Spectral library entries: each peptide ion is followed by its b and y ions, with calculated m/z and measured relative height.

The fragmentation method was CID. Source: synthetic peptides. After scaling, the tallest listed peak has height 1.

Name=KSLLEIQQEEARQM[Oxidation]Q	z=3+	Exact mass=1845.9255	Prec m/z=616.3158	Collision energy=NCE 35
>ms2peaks
[216.134 0.02] (b2)
[221.655 0.01] (b4^2)
[286.176 0.01] (b5^2)
[294.112 0.04] (y2)
[325.158 0.01] (y5^2)
[329.218 0.01] (b3)
[342.718 0.01] (b6^2)
[389.679 0.02] (y6^2)
[406.747 0.03] (b7^2)
[422.170 0.03] (y3)
[442.302 0.06] (b4)
[454.201 0.02] (y7^2)
[470.777 0.06] (b8^2)
[518.230 0.05] (y8^2)
[535.298 0.14] (b9^2)
[571.345 0.08] (b5)
[578.271 0.10] (y4)
[582.259 0.04] (y9^2)
[599.819 0.15] (b10^2)
[635.338 0.08] (b11^2)
[638.801 0.05] (y10^2)
[649.309 0.15] (y5)
[684.429 0.08] (b6)
[703.322 0.04] (y11^2)
[713.388 0.42] (b12^2)
[759.865 0.01] (y12^2)
[777.418 0.35] (b13^2)
[778.351 0.17] (y6)
[812.488 0.08] (b7)
[816.406 0.01] (y13^2)
[850.935 1.00] (b14^2)
[859.923 0.14] (y14^2)
[907.394 0.05] (y7)
[940.546 0.03] (b8)
[1035.452 0.01] (y8)
[1069.589 0.02] (b9)
[1198.631 0.01] (b10)
[1269.668 0.01] (b11)
[1425.770 0.01] (b12)
[1553.828 0.01] (b13)
//

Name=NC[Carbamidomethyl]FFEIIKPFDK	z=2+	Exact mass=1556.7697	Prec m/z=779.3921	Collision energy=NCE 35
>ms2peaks
[262.140 0.06] (y2)
[275.081 0.17] (b2)
[374.224 0.01] (y6^2)
[409.208 0.06] (y3)
[422.149 0.34] (b3)
[495.287 0.01] (y8^2)
[506.261 1.00] (y4)
[526.765 0.01] (b8^2)
[569.218 0.11] (b4)
[575.292 0.01] (b9^2)
[634.356 0.62] (y5)
[642.355 0.15] (y10^2)
[698.260 0.20] (b5)
[706.339 0.02] (b11^2)
[722.371 0.12] (y11^2)
[747.440 0.51] (y6)
[811.344 0.31] (b6)
[860.524 0.38] (y7)
[924.428 0.26] (b7)
[989.567 0.42] (y8)
[1052.523 0.04] (b8)
[1136.635 0.50] (y9)
[1149.576 0.01] (b9)
[1283.703 0.37] (y10)
[1296.645 0.03] (b10)
[1411.672 0.17] (b11)
[1443.734 0.01] (y11)
//

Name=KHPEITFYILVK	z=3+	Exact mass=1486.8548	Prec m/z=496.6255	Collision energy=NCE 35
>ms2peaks
[147.113 0.02] (y1)
[180.136 0.01] (y3^2)
[182.111 0.01] (b3^2)
[246.181 0.12] (y2)
[246.632 0.12] (b4^2)
[266.161 0.13] (b2)
[303.174 0.24] (b5^2)
[318.210 0.10] (y5^2)
[353.698 0.69] (b6^2)
[359.265 0.17] (y3)
[363.214 0.01] (b3)
[391.744 0.51] (y6^2)
[427.232 0.67] (b7^2)
[442.268 0.40] (y7^2)
[472.349 0.34] (y4)
[492.257 0.02] (b4)
[508.764 0.14] (b8^2)
[563.331 0.07] (y9^2)
[565.306 0.16] (b9^2)
[605.341 0.45] (b5)
[611.858 0.84] (y10^2)
[621.848 0.32] (b10^2)
[635.413 1.00] (y5)
[671.382 0.52] (b11^2)
[680.387 0.12] (y11^2)
[706.388 0.24] (b6)
[782.481 0.76] (y6)
[853.457 0.06] (b7)
[883.529 0.27] (y7)
[996.613 0.03] (y8)
[1016.520 0.01] (b8)
[1125.655 0.01] (y9)
[1129.604 0.01] (b9)
[1242.688 0.01] (b10)
//

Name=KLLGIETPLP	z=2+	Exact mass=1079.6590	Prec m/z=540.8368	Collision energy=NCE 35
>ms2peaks
[229.155 0.02] (y2)
[242.186 0.02] (b2)
[263.192 0.01] (b5^2)
[326.207 0.08] (y3)
[355.270 0.04] (b3)
[378.237 0.01] (b7^2)
[412.292 0.04] (b4)
[426.763 0.08] (b8^2)
[427.255 0.13] (y4)
[483.305 0.14] (b9^2)
[525.376 0.36] (b5)
[556.298 0.10] (y5)
[654.419 0.07] (b6)
[669.382 0.02] (y6)
[726.403 0.03] (y7)
[755.466 0.13] (b7)
[839.487 0.02] (y8)
[852.519 0.03] (b8)
[952.571 0.01] (y9)
[965.603 1.00] (b9)
//

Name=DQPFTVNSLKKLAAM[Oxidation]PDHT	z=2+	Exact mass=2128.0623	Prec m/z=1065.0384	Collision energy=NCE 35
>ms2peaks
[341.146 0.02] (b3)
[372.151 0.01] (y3)
[469.204 0.33] (y4)
[488.214 0.05] (b4)
[500.250 0.02] (y9^2)
[564.298 0.01] (y10^2)
[589.262 0.04] (b5)
[616.240 0.11] (y5)
[664.356 0.02] (y12^2)
[686.385 0.04] (b12^2)
[687.277 0.19] (y6)
[688.330 0.11] (b6)
[721.377 0.03] (y13^2)
[721.904 0.02] (b13^2)
[757.422 0.03] (b14^2)
[758.314 0.26] (y7)
[770.911 0.04] (y14^2)
[802.373 0.09] (b7)
[821.435 0.09] (y15^2)
[871.398 0.23] (y8)
[879.466 0.04] (b16^2)
[889.405 0.09] (b8)
[894.969 0.04] (y16^2)
[936.980 0.31] (b17^2)
[943.496 0.86] (y17^2)
[999.493 0.81] (y9)
[1002.489 0.28] (b9)
[1005.509 0.73] (b18^2)
[1007.525 1.00] (y18^2)
//

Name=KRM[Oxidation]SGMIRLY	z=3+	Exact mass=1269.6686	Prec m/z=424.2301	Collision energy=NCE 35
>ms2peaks
[143.105 0.01] (b2^2)
[182.081 0.16] (y1)
[216.623 0.01] (b3^2)
[226.137 0.01] (y3^2)
[260.139 0.02] (b4^2)
[282.679 0.12] (y4^2)
[285.203 0.02] (b2)
[288.650 0.03] (b5^2)
[295.165 0.13] (y2)
[348.199 0.11] (y5^2)
[354.170 0.11] (b6^2)
[376.710 0.01] (y6^2)
[410.712 0.05] (b7^2)
[420.226 0.01] (y7^2)
[432.239 0.01] (b3)
[451.266 0.44] (y3)
[488.763 0.08] (b8^2)
[493.744 0.02] (y8^2)
[519.271 0.01] (b4)
[545.305 0.10] (b9^2)
[564.350 1.00] (y4)
[571.794 0.30] (y9^2)
[576.292 0.02] (b5)
[695.391 0.24] (y5)
[707.333 0.01] (b6)
[752.412 0.07] (y6)
[820.417 0.01] (b7)
[839.444 0.03] (y7)
[986.480 0.01] (y8)
//

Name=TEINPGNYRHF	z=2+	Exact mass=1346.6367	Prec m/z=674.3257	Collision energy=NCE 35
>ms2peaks
[231.098 0.19] (b2)
[303.145 0.09] (y2)
[344.182 0.07] (b3)
[397.191 0.04] (y6^2)
[445.717 0.30] (y7^2)
[458.225 0.13] (b4)
[459.246 0.10] (y3)
[502.738 0.26] (y8^2)
[523.257 0.02] (b9^2)
[555.277 0.02] (b5)
[559.281 0.34] (y9^2)
[591.786 0.30] (b10^2)
[612.299 0.08] (b6)
[622.310 0.12] (y4)
[623.802 0.06] (y10^2)
[726.342 0.02] (b7)
[736.353 0.03] (y5)
[793.374 0.05] (y6)
[889.405 0.02] (b8)
[890.427 1.00] (y7)
[1004.470 0.20] (y8)
[1045.506 0.06] (b9)
[1117.554 0.06] (y9)
[1182.565 0.01] (b10)
//